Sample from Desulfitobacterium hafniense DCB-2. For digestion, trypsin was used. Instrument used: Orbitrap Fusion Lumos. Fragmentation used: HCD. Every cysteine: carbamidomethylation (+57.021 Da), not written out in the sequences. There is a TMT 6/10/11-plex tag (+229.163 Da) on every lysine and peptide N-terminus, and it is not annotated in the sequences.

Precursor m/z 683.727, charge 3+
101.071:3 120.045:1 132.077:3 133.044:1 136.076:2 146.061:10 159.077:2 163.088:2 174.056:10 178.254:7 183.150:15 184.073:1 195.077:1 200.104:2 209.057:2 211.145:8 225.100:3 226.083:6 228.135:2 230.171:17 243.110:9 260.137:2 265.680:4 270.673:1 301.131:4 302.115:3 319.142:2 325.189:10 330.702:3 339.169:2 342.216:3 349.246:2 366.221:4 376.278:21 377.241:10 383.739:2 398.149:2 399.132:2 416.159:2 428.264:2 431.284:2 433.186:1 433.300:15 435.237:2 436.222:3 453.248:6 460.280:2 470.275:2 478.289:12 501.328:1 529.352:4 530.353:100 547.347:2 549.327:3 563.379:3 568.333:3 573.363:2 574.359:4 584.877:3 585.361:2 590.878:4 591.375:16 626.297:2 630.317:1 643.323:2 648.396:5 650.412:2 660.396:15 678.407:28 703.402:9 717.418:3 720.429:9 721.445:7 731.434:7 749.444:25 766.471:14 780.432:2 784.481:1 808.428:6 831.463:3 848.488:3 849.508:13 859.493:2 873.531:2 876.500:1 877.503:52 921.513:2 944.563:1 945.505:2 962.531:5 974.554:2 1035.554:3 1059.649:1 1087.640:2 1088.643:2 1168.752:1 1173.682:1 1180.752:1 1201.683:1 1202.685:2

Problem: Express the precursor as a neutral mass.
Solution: 2048.159 Da, obtained as 3 × (m/z − 1.00728).

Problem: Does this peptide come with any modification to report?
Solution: Yes. Modification list: oxidation to kynurenine on W11.

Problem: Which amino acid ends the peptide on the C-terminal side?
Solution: Residue: lysine (K).

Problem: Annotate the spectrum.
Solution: 101.071 -> Imm-Q, 159.077 -> SA internal, 183.150 -> PL-CO internal, 200.104 -> AQ internal, 211.145 -> PL internal, 228.135 -> LN internal, 230.171 -> whole tag, 243.110 -> NQ internal, 265.680 -> y_3^2, 319.142 -> QW[Trp->Kynurenin] internal, 325.189 -> PLN internal, 349.246 -> a_1, 376.278 -> y_1, 377.241 -> b_1, 433.186 -> NQW[Trp->Kynurenin] internal, 433.300 -> y_2, 453.248 -> QPLN internal, 460.280 -> b_2-H2O, 478.289 -> b_2, 530.353 -> y_3, 563.379 -> a_3, 573.363 -> b_3-H2O, 591.375 -> b_3, 643.323 -> PLNQW[Trp->Kynurenin] internal, 650.412 -> a_4, 660.396 -> b_4-H2O, 678.407 -> b_4, 703.402 -> y_4-NH3, 720.429 -> y_4, 721.445 -> a_5, 731.434 -> b_5-H2O, 749.444 -> b_5, 831.463 -> y_5-NH3, 848.488 -> y_5, 849.508 -> a_6, 859.493 -> b_6-H2O, 877.503 -> b_6, 945.505 -> y_6-NH3, 962.531 -> y_6, 974.554 -> b_7, 1059.649 -> a_8, 1087.640 -> b_8, 1088.643 -> b_8 isotope, 1201.683 -> b_9, 1202.685 -> b_9 isotope

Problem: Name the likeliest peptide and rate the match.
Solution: FTLSAQPLNQW[Trp->Kynurenin]PGK (90%)

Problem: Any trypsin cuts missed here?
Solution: No missed cleavages.

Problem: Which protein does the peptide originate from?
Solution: Putative zinc-finger domain-containing protein (Dhaf_3163, B8G1D3), residues 352 to 365.

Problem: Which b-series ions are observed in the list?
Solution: b1, b2, b3, b4, b5, b6, b7, b8 and b9.